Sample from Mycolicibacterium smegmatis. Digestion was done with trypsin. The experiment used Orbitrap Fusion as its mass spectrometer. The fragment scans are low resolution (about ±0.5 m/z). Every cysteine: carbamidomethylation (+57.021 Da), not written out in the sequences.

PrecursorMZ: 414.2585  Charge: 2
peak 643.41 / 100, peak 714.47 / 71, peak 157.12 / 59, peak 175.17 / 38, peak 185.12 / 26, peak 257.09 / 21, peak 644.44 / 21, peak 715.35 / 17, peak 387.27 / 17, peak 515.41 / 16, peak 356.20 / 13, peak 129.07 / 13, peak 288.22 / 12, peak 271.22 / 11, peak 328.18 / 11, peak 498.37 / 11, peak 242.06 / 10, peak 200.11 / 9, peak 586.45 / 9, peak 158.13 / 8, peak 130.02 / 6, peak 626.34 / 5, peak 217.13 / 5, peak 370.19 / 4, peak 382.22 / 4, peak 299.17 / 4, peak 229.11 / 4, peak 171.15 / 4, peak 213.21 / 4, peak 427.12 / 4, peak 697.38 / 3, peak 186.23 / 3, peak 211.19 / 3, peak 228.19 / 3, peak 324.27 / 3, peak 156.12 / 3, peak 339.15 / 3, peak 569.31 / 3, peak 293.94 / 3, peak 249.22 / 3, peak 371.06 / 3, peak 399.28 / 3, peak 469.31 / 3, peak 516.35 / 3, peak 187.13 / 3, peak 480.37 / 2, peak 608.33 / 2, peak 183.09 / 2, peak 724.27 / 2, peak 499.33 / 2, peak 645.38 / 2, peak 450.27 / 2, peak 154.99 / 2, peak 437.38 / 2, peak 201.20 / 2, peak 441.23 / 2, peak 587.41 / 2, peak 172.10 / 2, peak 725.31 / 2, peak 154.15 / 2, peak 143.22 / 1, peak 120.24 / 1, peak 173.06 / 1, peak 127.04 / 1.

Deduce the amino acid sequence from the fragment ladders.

Precursor m/z = 414.2585, charge = 2+, neutral mass = 826.502 Da.

y ladder (C-terminus first), start = water + proton (19.018):
y1 175.17: +156.15 = R
y2 288.22: +113.05 = L/I
y3 387.27: +99.05 = V
y4 515.41: +128.14 = K/Q
y5 586.45: +71.04 = A
y6 643.41: +56.96 = G
y7 714.47: +71.06 = A
From the final y ion to the full peptide (MH+): 113.04 = L/I

The b ions, taken from the N-terminus, build up from a proton (1.007):
b2 185.12: +184.11 = perhaps A + L/I, or P + S (order unknown)
b3 242.06: +56.94 = G
b5 441.23: +199.17 = perhaps A + K/Q (order unknown)
Step from the final b ion to the whole peptide (MH+ - H2O): 368.27 = residues not identified by this step

Calculated mass 826.502 Da; matched peptide LAGAQVLR. Note that the steps do not separate L from I or K from Q.

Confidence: 99%
Annotation:
- 175.17: y1
- 288.22: y2
- 387.27: y3
- 515.41: y4
- 586.45: y5
- 643.41: y6
- 714.47: y7
- 185.12: b2
- 242.06: b3
- 441.23: b5
- 271.22: y2-NH3
- 370.19: y3-NH3
- 498.37: y4-NH3
- 626.34: y6-NH3
- 697.38: y7-NH3
- 157.12: a2
- 499.33: y4-NH3 isotope
- 516.35: y4 isotope
- 587.41: y5 isotope
- 644.44: y6 isotope
- 715.35: y7 isotope